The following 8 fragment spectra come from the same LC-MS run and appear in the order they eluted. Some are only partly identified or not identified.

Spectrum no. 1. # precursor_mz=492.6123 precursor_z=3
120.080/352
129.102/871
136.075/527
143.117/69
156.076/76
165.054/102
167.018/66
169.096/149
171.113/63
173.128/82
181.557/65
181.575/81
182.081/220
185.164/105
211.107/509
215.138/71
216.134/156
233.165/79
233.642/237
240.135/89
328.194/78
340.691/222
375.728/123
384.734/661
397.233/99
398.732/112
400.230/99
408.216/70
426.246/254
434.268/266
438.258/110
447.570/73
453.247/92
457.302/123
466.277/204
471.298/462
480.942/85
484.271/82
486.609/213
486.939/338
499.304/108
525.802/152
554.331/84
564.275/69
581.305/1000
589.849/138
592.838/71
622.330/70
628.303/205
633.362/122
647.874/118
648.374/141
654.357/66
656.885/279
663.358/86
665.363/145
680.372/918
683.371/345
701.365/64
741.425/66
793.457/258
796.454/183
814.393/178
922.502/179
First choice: LN[Ammonia-loss]SKKEIVDRKY
How sure: 75%
Matched peaks:
182.081,y1 +Y
466.277,y3 +RK
233.642,y3++
581.305,y4 +D
680.372,y5 +V
340.691,y5++
793.457,y6 +I
397.233,y6++
922.502,y7 +E
525.802,y8++ +K
589.849,y9++ +K
633.362,y10++ +S
211.107,b2 +LN[Ammonia-loss]
554.331,b5 +SKK
683.371,b6 +E
796.454,b7 +I
398.732,b7++
647.874,b11++
564.275,y4-NH3
665.363,b6-H2O
486.609,precursor-H2O+++
486.939,precursor-NH3+++
216.134,internal SK
400.230,internal DRK
136.075,immonium Y
648.374,b11++ isotope

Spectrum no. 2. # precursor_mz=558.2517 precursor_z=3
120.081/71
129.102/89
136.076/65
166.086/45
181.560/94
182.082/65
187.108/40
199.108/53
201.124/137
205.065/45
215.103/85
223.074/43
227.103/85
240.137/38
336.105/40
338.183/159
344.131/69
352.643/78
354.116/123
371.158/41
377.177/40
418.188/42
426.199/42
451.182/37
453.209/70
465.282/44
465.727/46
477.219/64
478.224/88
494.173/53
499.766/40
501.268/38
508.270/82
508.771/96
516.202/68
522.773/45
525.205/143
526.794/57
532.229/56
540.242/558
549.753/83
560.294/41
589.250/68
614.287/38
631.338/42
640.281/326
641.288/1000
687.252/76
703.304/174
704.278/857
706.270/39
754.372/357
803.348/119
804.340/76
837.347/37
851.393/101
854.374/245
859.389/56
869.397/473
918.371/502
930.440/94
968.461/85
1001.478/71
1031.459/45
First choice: RM[Oxidation]NNGDVDLTSDRY via the M+1 peak
How sure: 99%
From protein: Contactin-1 (CNTN1, Q12860); Position in protein: 78-91; Taxon: Homo sapiens
Matched peaks:
182.082,y1 +Y
338.183,y2 +R
453.209,y3 +D
540.242,y4 +S
641.288,y5 +T
754.372,y6 +L
869.397,y7 +D
968.461,y8 +V
418.188,b3 +RM[Oxidation]N
532.229,b4 +N
589.250,b5 +G
704.278,b6 +D
352.643,b6++
803.348,b7 +V
918.371,b8 +D
1031.459,b9 +L
851.393,y7-H2O
426.199,y7-H2O++
640.281,b6-CH4SO
687.252,b6-NH3
344.131,b6-NH3++
854.374,b8-CH4SO
451.182,b8-NH3++
187.108,internal DV-CO
215.103,internal DV
136.076,immonium Y

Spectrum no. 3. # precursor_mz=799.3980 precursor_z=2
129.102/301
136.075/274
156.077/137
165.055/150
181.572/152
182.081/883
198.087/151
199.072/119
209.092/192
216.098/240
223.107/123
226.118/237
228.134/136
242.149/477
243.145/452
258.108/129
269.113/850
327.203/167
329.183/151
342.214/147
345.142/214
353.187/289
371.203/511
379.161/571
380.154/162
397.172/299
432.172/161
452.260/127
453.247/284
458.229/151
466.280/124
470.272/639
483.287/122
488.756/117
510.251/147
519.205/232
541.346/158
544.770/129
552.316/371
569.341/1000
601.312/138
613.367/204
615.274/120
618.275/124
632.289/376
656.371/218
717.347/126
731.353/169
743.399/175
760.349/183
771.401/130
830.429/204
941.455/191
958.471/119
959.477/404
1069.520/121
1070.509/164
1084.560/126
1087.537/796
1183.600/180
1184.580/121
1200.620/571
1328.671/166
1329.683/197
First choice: NKQVVSSSEQLQSY via the M+1 peak
How sure: 99%
Matched peaks:
182.081,y1 +Y
269.113,y2 +S
397.172,y3 +Q
510.251,y4 +L
243.145,b2 +NK
371.203,b3 +Q
470.272,b4 +V
569.341,b5 +V
656.371,b6 +S
743.399,b7 +S
830.429,b8 +S
959.477,b9 +E
1087.537,b10 +Q
1200.620,b11 +L
1328.671,b12 +Q
379.161,y3-H2O
226.118,b2-NH3
452.260,b4-H2O
453.247,b4-NH3
552.316,b5-NH3
1069.520,b10-H2O
1070.509,b10-NH3
1183.600,b11-NH3
541.346,a5
198.087,internal QS-H2O
216.098,internal QS
228.134,internal QV
242.149,internal QL
258.108,internal EQ
327.203,internal QVV
329.183,internal LQS
345.142,internal SEQ
432.172,internal SSEQ
136.075,immonium Y
1329.683,b12 isotope

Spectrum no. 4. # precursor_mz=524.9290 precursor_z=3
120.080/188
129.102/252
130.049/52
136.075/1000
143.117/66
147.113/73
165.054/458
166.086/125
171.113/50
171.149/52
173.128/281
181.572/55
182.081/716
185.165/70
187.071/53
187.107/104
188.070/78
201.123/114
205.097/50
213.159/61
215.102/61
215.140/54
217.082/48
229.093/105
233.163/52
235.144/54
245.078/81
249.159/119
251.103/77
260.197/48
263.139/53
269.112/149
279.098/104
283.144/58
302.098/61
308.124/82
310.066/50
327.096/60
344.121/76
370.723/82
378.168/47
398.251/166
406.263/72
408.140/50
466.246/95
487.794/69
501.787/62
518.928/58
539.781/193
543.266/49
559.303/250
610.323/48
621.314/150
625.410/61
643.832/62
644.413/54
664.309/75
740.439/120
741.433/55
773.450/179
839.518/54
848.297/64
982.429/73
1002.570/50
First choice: RIQKVDVYDEGSY via the M+1 peak
How sure: 99%
From protein: Limbic system-associated membrane protein (LSAMP, Q13449); Position in protein: 97-109; Taxon: Homo sapiens
Matched peaks:
182.081,y1 +Y
269.112,y2 +S
398.251,b3 +RIQ
625.410,b5 +KV
740.439,b6 +D
370.723,b6++
1002.570,b8 +VY
501.787,b8++
559.303,b9++ +D
251.103,y2-H2O
308.124,y3-H2O
302.098,internal DEG
408.140,internal YDE
136.075,immonium Y

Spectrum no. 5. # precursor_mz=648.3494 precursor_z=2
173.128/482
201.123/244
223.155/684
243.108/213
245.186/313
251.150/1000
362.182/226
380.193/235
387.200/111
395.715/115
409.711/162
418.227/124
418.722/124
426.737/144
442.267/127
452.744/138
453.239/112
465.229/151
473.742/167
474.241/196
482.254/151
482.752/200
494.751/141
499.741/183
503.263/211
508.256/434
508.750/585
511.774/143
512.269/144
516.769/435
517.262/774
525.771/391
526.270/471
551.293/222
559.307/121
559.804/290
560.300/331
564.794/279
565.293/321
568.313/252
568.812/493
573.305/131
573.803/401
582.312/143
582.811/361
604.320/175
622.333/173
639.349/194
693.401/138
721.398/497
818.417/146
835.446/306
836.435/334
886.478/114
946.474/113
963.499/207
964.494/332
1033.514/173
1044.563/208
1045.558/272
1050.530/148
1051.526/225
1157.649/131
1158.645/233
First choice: HLEKNVN[Deamidated]QSLL
How sure: 80%
Also possible: HLEKNVNQ[Deamidated]SLL, probability 15%
These differ only in where the modification sits.
Matched peaks, taking the likeliest candidate:
245.186,y2 +LL
1045.558,y9
1158.645,y10 +L
251.150,b2 +HL
380.193,b3 +E
622.333,b5 +KN
721.398,b6 +V
836.435,b7 +N[Deamidated]
418.722,b7++
964.494,b8 +Q
482.752,b8++
1051.526,b9 +S
526.270,b9++
582.811,b10++ +L
442.267,y4-H2O
362.182,b3-H2O
604.320,b5-H2O
818.417,b7-H2O
409.711,b7-H2O++
946.474,b8-H2O
473.742,b8-H2O++
474.241,b8-NH3++
1033.514,b9-H2O
517.262,b9-H2O++
573.803,b10-H2O++
223.155,a2
639.349,precursor-H2O++
173.128,internal SL-CO
201.123,internal SL

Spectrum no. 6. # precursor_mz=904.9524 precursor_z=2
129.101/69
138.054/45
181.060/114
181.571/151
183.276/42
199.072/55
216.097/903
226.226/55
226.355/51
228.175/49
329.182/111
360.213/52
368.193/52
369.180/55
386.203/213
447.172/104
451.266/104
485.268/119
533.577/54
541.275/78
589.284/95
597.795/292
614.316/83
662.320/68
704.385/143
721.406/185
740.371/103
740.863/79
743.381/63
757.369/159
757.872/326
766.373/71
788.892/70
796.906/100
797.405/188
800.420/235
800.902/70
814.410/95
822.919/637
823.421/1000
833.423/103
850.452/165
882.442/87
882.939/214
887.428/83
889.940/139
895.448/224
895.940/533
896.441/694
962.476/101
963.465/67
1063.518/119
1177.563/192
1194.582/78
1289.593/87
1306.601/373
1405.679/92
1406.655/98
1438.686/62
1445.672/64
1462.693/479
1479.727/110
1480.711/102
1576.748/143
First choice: SQIGVENTEENRRLY via the M+1 peak
How sure: 99%
From protein: Fructose-bisphosphate aldolase C (ALDOC, P09972); Position in protein: 45-59; Taxon: Homo sapiens
Matched peaks:
451.266,y3 +RLY
721.406,y5 +NR
850.452,y6 +E
1194.582,y9 +NTE
597.795,y9++
662.320,y10++ +E
1479.727,y12 +GV
740.371,y12++
796.906,y13++ +I
216.097,b2 +SQ
329.182,b3 +I
386.203,b4 +G
485.268,b5 +V
614.316,b6 +E
757.369,b13++
704.385,y5-NH3
833.423,y6-NH3
962.476,y7-NH3
1063.518,y8-NH3
1177.563,y9-NH3
589.284,y9-NH3++
1306.601,y10-NH3
1405.679,y11-NH3
1462.693,y12-NH3
199.072,b2-NH3
368.193,b4-H2O
369.180,b4-NH3
895.448,precursor-H2O++
895.940,precursor-NH3++
757.872,b13++ isotope
797.405,y13++ isotope
896.441,precursor-NH3++ isotope

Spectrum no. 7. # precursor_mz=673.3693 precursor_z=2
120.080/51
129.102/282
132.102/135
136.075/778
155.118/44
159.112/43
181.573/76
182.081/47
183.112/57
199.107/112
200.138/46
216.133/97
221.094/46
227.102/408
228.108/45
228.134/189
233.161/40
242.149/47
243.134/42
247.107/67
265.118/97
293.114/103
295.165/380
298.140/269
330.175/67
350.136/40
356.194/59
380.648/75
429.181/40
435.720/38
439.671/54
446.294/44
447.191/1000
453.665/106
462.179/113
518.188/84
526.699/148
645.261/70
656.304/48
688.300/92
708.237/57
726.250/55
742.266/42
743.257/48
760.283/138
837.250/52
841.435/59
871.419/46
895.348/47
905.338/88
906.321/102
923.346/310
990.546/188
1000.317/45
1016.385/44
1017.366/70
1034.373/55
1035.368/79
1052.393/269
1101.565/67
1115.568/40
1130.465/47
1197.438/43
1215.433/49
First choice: GAVQGGLDTTKSVL
How sure: 90%
From protein: Perilipin-4 (PLIN4, Q96Q06); Taxon: Homo sapiens; Cleavage: one end was not made by the enzyme
Matched peaks:
132.102,y1 +L
446.294,y4 +KSV
990.546,y10
228.134,b3 +GAV
356.194,b4 +Q
1115.568,b12
200.138,a3

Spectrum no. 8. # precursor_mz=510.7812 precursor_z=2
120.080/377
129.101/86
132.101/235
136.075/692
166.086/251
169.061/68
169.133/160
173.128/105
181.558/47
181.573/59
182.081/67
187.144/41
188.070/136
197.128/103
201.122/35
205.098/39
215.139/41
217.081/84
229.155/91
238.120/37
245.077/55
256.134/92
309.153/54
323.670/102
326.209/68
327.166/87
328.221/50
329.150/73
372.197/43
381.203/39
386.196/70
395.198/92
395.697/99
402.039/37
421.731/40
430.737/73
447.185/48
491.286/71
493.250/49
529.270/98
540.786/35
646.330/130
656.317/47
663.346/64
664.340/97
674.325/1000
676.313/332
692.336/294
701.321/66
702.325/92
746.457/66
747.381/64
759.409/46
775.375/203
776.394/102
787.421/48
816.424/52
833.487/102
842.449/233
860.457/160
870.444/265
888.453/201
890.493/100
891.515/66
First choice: EGSVRYPVL via the M+1 peak
How sure: 99%
From protein: Hyaluronan and proteoglycan link protein 2 (HAPLN2, Q9GZV7); Position in protein: 201-209; Taxon: Homo sapiens
Matched peaks:
132.101,y1 +L
328.221,y3 +PV
491.286,y4 +Y
746.457,y6 +VR
833.487,y7 +S
890.493,y8 +G
529.270,b5
692.336,b6 +Y
395.198,b7++ +P
888.453,b8 +V
169.061,b2-H2O
256.134,b5-H2O++
674.325,b6-H2O
386.196,b7-H2O++
870.444,b8-H2O
664.340,a6
860.457,a8
169.133,internal PV-CO
197.128,internal PV
136.075,immonium Y
395.697,b7++ isotope

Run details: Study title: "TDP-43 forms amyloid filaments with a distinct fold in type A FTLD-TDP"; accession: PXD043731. Species of origin: Homo sapiens. The study determines cryo-EM structures of assembled TDP-43 filaments from prefrontal cortex of individuals with type A FTLD-TDP. Mass spectrometry of the sarkosyl-insoluble, pronase-treated filament fraction was used to identify post-translational modifications of assembled TDP-43. The two runs are STAGE-tip fractions of chymotryptic digests; there is no control group. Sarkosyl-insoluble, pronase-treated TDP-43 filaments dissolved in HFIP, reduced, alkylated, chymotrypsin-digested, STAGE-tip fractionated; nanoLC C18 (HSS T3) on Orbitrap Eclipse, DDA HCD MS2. Protease used: chymotrypsin. Precursors were fragmented using HCD; instrument: Orbitrap Eclipse.